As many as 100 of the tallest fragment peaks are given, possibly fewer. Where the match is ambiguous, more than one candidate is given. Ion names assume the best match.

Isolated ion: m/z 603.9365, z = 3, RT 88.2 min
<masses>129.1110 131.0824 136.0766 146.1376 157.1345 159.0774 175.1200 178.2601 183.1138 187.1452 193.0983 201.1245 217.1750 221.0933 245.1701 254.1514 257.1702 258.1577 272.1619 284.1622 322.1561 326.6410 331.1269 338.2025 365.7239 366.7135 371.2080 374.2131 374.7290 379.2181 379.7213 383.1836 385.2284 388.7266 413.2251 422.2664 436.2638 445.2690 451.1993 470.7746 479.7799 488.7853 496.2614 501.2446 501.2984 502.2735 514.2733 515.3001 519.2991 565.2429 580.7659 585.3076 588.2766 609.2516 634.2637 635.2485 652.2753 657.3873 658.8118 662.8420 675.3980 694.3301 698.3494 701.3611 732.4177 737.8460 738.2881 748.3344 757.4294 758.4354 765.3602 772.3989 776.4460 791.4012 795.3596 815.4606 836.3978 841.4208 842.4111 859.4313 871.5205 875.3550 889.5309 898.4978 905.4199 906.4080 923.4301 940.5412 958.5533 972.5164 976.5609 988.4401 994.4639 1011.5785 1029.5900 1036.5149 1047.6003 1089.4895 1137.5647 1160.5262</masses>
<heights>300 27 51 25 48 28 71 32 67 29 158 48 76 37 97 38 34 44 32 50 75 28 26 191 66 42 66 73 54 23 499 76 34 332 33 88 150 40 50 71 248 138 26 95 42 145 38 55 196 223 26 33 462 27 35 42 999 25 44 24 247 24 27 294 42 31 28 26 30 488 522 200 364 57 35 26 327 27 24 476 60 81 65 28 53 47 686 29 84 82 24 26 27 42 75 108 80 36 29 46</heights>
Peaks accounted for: 175.1200 = y1 +R, 609.2516 = y5, 738.2881 = y6 +E, 875.3550 = y7 +H, 988.4401 = y8 +I, 1089.4895 = y9 +T, 1160.5262 = y10 +A, 580.7659 = y10++, 658.8118 = y12++ +GV, 694.3301 = y13++ +A, 737.8460 = y14++ +S, 795.3596 = y15++ +D, 221.0933 = b2 +GY, 193.0983 = a2, 136.0766 = Imm-Y
Call: GYDSAGVATIHEGMMDR
Estimated probability: 0.90
Chemical formula: C74H116N22O27S2
Precursor error: +3.0 ppm
Bonds covered: 11 of 16
Source protein: Glutamine--fructose-6-phosphate aminotransferase [isomerizing] (glmS1, Q2K8G1)
Location: 28-44
Measured neutral mass: 1808.788 Da

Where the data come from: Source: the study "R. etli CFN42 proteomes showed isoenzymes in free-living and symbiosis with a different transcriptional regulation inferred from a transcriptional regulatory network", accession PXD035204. Sample source (organism): Rhizobium etli CFN 42. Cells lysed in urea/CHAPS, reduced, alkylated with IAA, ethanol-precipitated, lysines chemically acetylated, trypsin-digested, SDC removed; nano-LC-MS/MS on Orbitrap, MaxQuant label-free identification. Sample conditions: strain: CFN42; material: bacteroids from root nodules; setting: symbiosis with Phaseolus vulgaris; time: 18 days post-inoculation. Protease for the digest: trypsin. Fragmentation by HCD; spectra measured on LTQ.